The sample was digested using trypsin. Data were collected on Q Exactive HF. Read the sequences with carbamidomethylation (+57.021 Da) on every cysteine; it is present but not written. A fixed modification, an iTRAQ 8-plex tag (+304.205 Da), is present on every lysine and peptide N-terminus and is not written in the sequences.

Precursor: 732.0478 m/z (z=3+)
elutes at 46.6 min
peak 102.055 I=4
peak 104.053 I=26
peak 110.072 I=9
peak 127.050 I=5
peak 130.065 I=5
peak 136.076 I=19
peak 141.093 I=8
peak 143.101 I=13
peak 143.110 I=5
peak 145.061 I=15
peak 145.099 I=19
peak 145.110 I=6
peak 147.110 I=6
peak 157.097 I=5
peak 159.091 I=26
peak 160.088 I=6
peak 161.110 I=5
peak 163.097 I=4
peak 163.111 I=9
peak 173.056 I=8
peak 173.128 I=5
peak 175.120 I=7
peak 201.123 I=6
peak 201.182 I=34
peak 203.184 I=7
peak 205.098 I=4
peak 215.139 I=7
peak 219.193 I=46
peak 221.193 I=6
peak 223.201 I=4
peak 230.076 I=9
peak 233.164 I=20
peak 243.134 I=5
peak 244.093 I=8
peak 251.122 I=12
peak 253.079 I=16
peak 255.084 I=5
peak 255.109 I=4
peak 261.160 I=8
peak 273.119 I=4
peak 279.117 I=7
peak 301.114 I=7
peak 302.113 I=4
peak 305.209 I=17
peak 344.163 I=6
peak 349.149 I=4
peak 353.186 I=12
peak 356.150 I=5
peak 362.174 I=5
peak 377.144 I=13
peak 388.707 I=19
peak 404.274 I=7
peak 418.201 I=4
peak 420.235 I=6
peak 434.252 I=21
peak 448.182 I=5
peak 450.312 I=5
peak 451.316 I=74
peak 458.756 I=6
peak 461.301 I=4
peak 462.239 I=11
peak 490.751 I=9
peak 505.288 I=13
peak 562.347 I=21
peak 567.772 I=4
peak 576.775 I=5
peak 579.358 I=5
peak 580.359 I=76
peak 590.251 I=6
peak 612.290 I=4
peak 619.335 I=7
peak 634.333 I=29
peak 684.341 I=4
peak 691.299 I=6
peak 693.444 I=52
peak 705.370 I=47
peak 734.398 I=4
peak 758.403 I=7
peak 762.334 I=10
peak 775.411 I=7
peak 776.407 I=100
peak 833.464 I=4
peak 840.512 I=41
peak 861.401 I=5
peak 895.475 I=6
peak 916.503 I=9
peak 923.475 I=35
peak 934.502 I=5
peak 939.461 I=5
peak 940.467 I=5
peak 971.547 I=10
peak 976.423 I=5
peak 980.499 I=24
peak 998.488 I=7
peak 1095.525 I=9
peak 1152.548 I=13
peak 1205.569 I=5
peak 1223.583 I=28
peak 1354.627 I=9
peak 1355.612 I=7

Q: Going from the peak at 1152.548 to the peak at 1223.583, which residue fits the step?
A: It works out to 71.035, which fits alanine (A) (residue mass 71.037).

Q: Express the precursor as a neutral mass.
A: 2193.122 Da = 3 × (m/z − 1.00728).

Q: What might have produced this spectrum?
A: EAEAAFGN[Deamidated]GAMFIEK (prob. 98%)

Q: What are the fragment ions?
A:
m/z 102.055: Imm-E
m/z 104.053: Imm-M
m/z 145.061: int. GN[Deamidated]-28
m/z 173.056: int. GN[Deamidated]
m/z 205.098: int. FG
m/z 215.139: int. IE-28
m/z 230.076: int. GN[Deamidated]G
m/z 233.164: int. FI-28
m/z 243.134: int. IE
m/z 244.093: int. N[Deamidated]GA
m/z 251.122: int. MF-28
m/z 261.160: int. FI
m/z 279.117: int. MF
m/z 301.114: int. GN[Deamidated]GA
m/z 305.209: tag ion
m/z 377.144: int. FGN[Deamidated]G
m/z 434.252: b1
m/z 451.316: y1
m/z 505.288: b2
m/z 562.347: y2-18
m/z 580.359: y2
m/z 634.333: b3
m/z 693.444: y3
m/z 705.370: b4
m/z 758.403: b5-18
m/z 776.407: b5
m/z 840.512: y4
m/z 895.475: a6
m/z 923.475: b6
m/z 971.547: y5
m/z 980.499: b7
m/z 1095.525: b8
m/z 1152.548: b9
m/z 1205.569: b10-18
m/z 1223.583: b10
m/z 1354.627: b11

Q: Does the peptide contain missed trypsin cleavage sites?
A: No.

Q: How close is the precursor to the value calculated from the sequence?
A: That is an error of -1.0 ppm, since the calculated m/z is 732.0485.

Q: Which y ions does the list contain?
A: y1, y2, y3, y4 and y5.

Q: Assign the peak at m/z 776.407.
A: At m/z 776.407: b5, corresponding to the first 5 residues (EAEAA), charge 1+.